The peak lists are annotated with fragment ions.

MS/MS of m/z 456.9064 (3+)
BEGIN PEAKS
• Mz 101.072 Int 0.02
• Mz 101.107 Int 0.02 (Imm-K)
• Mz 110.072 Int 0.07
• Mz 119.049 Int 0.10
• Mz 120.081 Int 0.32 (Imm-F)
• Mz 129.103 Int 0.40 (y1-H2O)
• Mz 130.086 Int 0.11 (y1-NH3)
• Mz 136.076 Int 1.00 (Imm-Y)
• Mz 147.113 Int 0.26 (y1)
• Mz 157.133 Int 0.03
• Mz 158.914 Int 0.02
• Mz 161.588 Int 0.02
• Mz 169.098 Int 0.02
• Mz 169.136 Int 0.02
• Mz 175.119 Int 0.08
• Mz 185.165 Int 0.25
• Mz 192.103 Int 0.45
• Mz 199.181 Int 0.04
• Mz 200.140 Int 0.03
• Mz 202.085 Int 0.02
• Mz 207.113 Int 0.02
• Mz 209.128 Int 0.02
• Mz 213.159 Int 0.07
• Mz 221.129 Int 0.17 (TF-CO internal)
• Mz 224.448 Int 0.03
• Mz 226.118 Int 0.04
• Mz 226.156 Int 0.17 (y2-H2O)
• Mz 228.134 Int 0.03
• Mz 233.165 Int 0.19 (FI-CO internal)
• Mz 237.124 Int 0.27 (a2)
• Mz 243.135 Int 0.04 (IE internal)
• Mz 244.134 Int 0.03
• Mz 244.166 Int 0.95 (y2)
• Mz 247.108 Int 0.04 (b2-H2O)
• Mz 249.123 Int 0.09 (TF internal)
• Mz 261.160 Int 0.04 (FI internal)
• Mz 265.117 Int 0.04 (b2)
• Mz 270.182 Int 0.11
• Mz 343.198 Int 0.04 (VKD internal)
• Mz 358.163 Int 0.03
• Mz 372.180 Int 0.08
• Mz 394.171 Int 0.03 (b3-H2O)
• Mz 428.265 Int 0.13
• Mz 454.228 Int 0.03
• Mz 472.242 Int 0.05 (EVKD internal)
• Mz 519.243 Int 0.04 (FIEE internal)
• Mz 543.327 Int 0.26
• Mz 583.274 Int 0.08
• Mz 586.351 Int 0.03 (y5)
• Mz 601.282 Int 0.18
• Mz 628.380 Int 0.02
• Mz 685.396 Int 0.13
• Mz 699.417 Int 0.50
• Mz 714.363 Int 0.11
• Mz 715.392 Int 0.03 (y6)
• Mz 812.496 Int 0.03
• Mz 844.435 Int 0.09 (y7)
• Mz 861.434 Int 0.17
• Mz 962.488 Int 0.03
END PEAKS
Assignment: YTFIEEVKDPK
Confidence in the match: 99%
Molecular formula: C64H97N13O20; Monoisotopic mass: 1367.6973 Da; Precursor mass error: +0.1 ppm; Intensity explained: 57%; Backbone bonds with an ion: 6 of 10; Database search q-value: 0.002; Order not shown by the fragments: Y1-T2, F3-I4, V7-D9

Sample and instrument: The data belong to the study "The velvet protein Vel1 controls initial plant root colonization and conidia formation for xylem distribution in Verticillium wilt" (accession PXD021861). organism=Verticillium dahliae JR2. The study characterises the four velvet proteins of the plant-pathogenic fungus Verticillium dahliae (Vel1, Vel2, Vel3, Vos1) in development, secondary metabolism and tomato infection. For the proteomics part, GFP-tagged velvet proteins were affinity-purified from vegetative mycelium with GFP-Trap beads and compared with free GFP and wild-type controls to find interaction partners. Sample details: strain: JR2; material: mycelium; medium: potato dextrose medium; time: 72 h growth; extract: GFP-Trap affinity pull-down. Proteolysis: trypsin. The spectra were recorded on Q Exactive HF. Note that fragments of known charge are reported as if singly charged.